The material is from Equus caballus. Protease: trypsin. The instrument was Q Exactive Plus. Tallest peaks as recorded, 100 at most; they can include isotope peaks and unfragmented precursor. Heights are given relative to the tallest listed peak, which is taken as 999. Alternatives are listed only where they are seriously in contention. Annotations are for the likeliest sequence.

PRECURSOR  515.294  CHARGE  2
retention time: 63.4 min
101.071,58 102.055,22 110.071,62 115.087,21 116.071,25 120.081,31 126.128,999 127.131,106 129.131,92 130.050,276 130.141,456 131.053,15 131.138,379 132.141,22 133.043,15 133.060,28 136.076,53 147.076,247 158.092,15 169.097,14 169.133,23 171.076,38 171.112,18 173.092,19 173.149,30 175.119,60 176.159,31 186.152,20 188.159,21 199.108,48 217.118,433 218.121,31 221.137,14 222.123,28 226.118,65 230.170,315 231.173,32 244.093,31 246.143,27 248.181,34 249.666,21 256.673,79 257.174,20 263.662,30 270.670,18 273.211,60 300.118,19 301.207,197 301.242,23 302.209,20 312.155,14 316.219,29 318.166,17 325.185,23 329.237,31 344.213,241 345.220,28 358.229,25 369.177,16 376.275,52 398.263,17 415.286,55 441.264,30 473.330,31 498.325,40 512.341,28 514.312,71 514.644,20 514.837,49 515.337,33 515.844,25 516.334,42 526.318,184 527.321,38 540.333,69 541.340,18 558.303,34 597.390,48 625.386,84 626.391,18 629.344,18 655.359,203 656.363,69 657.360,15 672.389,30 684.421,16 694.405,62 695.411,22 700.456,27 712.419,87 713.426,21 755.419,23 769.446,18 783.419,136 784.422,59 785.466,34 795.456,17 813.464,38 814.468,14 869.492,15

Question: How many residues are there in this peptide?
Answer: 8 residues.

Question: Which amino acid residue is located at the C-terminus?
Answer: That is threonine (T).

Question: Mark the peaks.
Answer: 126.128 reporter ion, 130.141 reporter ion, 217.118 y2, 131.138 reporter ion, 230.170 intact tag, 301.207 b1, 526.318 b3, 127.131 reporter ion, 129.131 reporter ion, 712.419 b5, 625.386 b4, 694.405 b5-18, 273.211 a1, 101.071 imm Q, 199.108 y2-18, 597.390 a4, 498.325 a3, 813.464 b6, 527.321 b3 13C, 785.466 a6, 231.173 intact tag 13C, 218.121 y2 13C, 325.185 internal PQV, 132.141 reporter ion 13C, 102.055 y1-18, 695.411 b5-18 13C, 713.426 b5 13C, 302.209 b1 13C, 626.391 b4 13C, 398.263 b2, 318.166 y3, 795.456 b6-18, 684.421 a5, 814.468 b6 13C

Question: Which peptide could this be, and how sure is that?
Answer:
1. (+229.16)-APQVSTPT | secure

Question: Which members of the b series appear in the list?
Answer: b1, b2, b3, b4, b5 and b6.

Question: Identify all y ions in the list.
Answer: y2 and y3.

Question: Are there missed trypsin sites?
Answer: The peptide contains none.

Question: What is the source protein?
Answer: Albumin (ALB, P35747), residues 438 to 445.